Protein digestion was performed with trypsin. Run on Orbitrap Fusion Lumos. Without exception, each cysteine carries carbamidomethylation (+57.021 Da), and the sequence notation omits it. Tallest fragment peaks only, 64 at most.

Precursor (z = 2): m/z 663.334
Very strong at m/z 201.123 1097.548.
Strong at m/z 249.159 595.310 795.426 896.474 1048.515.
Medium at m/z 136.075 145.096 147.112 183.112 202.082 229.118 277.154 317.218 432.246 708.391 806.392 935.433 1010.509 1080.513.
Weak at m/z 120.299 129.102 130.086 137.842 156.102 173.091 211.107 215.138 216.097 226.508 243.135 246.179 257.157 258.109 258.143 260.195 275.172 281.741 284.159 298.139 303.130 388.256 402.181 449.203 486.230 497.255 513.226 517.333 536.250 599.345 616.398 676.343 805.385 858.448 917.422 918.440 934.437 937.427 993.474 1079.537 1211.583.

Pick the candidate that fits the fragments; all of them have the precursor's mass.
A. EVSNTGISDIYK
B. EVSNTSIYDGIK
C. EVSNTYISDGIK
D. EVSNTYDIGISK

B: EVSNTSIYDGIK.

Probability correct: 0.99
Annotation:
129.102 → y1-H2O
130.086 → y1-NH3
136.075 → imm Y
147.112 → y1
201.123 → a2
202.082 → int(SN)
211.107 → b2-H2O
216.097 → int(NT)
229.118 → b2
249.159 → int(IY-CO)
260.195 → y2
277.154 → int(IY)
298.139 → b3-H2O
303.130 → int(SNT)
317.218 → y3
432.246 → y4
449.203 → int(IYDG)
497.255 → y9-NH3^2
513.226 → b5-H2O
595.310 → y5
708.391 → y6
795.426 → y7
896.474 → y8
1010.509 → y9
1079.537 → y10-H2O
1080.513 → y10-NH3
1097.548 → y10